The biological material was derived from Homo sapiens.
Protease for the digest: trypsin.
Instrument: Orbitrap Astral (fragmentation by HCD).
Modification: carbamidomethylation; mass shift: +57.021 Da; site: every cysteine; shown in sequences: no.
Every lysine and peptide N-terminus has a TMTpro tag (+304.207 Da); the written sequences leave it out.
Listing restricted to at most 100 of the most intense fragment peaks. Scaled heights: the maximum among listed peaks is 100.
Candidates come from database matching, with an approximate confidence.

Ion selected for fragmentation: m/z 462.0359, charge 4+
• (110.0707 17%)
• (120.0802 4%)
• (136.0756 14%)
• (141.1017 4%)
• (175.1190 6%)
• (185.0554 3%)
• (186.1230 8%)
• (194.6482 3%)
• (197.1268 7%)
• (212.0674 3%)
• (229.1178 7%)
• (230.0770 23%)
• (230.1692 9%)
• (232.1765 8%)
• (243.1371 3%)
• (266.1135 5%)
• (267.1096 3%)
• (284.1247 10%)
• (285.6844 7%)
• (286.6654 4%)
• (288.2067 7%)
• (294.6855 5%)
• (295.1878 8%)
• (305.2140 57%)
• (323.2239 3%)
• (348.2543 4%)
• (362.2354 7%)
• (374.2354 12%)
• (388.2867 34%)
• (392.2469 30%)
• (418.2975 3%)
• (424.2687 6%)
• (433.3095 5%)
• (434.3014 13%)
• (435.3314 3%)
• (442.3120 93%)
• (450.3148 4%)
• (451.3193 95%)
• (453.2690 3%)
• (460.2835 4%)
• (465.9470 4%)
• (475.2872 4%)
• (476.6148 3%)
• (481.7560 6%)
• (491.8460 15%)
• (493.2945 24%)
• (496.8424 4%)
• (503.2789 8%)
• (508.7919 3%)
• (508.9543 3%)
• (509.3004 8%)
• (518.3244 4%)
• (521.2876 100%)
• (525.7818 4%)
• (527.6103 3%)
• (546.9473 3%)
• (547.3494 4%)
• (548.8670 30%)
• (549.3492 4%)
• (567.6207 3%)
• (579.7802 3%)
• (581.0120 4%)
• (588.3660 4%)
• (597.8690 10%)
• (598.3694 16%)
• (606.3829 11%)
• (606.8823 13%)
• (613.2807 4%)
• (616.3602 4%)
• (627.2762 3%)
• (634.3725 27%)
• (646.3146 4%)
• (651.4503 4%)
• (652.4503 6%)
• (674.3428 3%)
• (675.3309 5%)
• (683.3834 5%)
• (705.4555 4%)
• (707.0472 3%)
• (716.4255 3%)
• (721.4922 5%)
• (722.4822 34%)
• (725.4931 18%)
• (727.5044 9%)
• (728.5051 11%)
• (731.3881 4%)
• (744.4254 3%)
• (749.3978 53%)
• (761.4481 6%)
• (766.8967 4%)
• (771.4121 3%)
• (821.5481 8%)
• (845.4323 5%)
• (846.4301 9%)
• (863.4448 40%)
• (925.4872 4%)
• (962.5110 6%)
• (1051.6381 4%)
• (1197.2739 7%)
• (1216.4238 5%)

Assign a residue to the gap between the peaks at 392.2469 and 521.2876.
They sit 129.0407 apart, and that matches glutamate (E) (residue mass 129.0426).

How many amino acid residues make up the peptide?
8 amino acid residues.

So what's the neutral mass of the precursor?
(m/z − 1.00728) × 4 = 1844.114 Da.

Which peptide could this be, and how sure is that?
SEIDNVKK [99%]

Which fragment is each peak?
451.3193 (y1); 442.3120 (y2²⁺); 491.8460 (y3²⁺); 548.8670 (y4²⁺); 606.3829 (y5²⁺); 392.2469 (b1); 521.2876 (b2); 634.3725 (b3); 749.3978 (b4); 863.4448 (b5); 962.5110 (b6); 433.3095 (y1-H2O); 597.8690 (y5-NH3²⁺); 503.2789 (b2-H2O); 616.3602 (b3-H2O); 731.3881 (b4-H2O); 845.4323 (b5-H2O); 493.2945 (a2); 229.1178 (internal-ID); 230.0770 (internal-DN); 761.4481 (internal-DNVK); 305.2140 (tag ion); 606.8823 (y5²⁺ isotope)

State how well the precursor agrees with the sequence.
The calculated m/z is 462.0370, so the error is -2.4 ppm.